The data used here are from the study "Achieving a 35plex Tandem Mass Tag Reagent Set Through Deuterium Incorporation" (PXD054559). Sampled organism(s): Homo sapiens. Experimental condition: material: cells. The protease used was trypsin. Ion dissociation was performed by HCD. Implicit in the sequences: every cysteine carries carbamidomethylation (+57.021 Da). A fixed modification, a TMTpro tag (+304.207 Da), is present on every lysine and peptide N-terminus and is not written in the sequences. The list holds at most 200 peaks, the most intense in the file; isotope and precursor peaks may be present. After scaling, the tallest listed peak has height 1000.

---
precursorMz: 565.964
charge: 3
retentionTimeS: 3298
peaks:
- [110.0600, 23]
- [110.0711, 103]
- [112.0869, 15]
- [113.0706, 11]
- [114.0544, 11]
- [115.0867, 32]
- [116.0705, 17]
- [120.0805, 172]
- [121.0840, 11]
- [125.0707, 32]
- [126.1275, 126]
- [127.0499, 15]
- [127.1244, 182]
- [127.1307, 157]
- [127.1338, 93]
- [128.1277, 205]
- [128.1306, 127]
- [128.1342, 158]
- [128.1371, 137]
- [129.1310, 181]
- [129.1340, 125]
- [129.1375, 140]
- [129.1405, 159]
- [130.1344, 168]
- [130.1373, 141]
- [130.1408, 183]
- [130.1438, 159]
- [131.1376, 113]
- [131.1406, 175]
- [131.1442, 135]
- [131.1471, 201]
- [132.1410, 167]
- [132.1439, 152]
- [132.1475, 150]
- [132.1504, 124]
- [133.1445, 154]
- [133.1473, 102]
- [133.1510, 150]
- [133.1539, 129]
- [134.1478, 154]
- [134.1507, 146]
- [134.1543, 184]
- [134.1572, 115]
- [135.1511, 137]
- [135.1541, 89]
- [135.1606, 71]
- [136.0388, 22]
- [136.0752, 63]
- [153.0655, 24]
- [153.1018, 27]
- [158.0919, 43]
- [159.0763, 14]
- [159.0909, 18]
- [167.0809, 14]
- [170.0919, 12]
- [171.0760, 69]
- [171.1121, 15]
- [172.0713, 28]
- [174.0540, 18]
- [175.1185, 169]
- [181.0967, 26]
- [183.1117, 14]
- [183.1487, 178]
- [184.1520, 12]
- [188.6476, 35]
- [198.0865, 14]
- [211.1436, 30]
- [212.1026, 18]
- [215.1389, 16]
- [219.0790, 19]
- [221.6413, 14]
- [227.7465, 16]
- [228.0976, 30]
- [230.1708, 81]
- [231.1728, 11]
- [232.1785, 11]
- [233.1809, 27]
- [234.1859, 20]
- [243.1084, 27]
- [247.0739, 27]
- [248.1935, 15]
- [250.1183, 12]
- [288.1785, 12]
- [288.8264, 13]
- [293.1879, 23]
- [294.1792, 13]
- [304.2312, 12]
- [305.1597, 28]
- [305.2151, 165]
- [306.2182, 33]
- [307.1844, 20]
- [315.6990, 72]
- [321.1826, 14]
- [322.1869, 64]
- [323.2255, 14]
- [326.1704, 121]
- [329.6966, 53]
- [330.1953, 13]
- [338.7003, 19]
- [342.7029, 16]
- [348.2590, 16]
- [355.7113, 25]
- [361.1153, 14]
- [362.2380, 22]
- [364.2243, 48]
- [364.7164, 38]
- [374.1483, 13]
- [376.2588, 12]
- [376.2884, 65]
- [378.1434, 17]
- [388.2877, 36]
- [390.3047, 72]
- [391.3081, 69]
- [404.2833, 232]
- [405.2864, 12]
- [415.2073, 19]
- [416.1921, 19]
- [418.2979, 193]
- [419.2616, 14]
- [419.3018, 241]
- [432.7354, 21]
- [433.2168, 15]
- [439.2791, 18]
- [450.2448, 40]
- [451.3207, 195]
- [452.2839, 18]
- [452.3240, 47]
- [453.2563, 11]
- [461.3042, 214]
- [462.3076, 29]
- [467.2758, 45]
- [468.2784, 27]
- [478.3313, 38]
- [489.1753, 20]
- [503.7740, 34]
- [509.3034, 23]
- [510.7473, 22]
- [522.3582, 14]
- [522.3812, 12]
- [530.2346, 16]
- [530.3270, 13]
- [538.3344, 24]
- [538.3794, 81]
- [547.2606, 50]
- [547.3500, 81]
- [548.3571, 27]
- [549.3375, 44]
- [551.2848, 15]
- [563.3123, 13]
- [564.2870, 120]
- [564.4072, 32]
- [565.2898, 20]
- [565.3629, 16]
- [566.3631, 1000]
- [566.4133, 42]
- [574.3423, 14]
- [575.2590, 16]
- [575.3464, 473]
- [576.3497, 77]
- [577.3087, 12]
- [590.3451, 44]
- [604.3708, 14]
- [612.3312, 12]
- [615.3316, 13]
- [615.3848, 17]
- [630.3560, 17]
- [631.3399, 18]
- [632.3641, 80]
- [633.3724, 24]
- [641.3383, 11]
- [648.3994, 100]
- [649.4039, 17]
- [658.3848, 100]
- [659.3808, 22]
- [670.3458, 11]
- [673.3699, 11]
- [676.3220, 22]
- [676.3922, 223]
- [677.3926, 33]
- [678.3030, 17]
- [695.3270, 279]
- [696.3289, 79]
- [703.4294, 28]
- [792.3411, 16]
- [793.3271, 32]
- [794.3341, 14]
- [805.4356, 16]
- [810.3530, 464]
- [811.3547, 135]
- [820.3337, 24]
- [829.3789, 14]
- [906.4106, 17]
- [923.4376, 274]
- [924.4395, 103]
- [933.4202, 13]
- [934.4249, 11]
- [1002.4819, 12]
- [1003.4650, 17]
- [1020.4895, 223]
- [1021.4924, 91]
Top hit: VGNTPLDMNQFR
Posterior probability: 99%
Protein: Peroxisomal carnitine O-octanoyltransferase (CROT, Q9UKG9); Position in protein: 149-160; Taxon: Homo sapiens; Measured neutral mass: 1694.870 Da; Order not shown by the fragments: none
Peak labels: imm R-NH3 112.09, imm F 120.08, imm F 13C 121.08, reporter ion 126.13, reporter ion 127.12, reporter ion 127.13, reporter ion 127.13, reporter ion 128.13, reporter ion 128.13, reporter ion 128.13, reporter ion 128.14, reporter ion 129.13, reporter ion 129.13, reporter ion 129.14, reporter ion 129.14, reporter ion 130.13, reporter ion 130.14, reporter ion 130.14, reporter ion 130.14, reporter ion 131.14, reporter ion 131.14, reporter ion 131.14, reporter ion 131.15, reporter ion 132.14, reporter ion 132.14, reporter ion 132.15, reporter ion 132.15, reporter ion 133.14, reporter ion 133.15, reporter ion 133.15, reporter ion 133.15, reporter ion 134.15, reporter ion 134.15, reporter ion 134.15, reporter ion 134.16, reporter ion 135.15, reporter ion 135.15, reporter ion 135.16, y(1)-NH3 158.09, int. GN 172.07, y(1) 175.12, int. PL-CO 183.15, int. PL-CO 13C 184.15, int. PL 211.14, int. DM-CO 219.08, int. NQ 243.11, int. DM 247.07, y(2)-NH3 305.16, intact tag 305.22, intact tag 13C 306.22, y(2) 322.19, int. PLD 326.17, int. DMN 361.12, int. MNQ 374.15, a(1) 376.29, b(1) 404.28, b(1) 13C 405.29, y(3)-NH3 433.22, y(3) 450.24, b(2) 461.30, b(2) 13C 462.31, int. DMNQ 489.18, y(8)(2+) 510.75, y(4)-NH3 547.26, a(3) 547.35, a(3) 13C 548.36, y(4) 564.29, y(4) 13C 565.29, b(3) 575.35, b(3) 13C 576.35, a(4) 648.40, a(4) 13C 649.40, b(4)-H2O 658.38, b(4) 676.39, b(4) 13C 677.39, y(5)-NH3 678.30, y(5) 695.33, y(5) 13C 696.33, y(6)-H2O 792.34, y(6)-NH3 793.33, y(6)-NH3 13C 794.33, y(6) 810.35, y(6) 13C 811.35, y(7)-NH3 906.41, y(7) 923.44, y(7) 13C 924.44, y(8)-H2O 1002.48, y(8)-NH3 1003.47, y(8) 1020.49, y(8) 13C 1021.49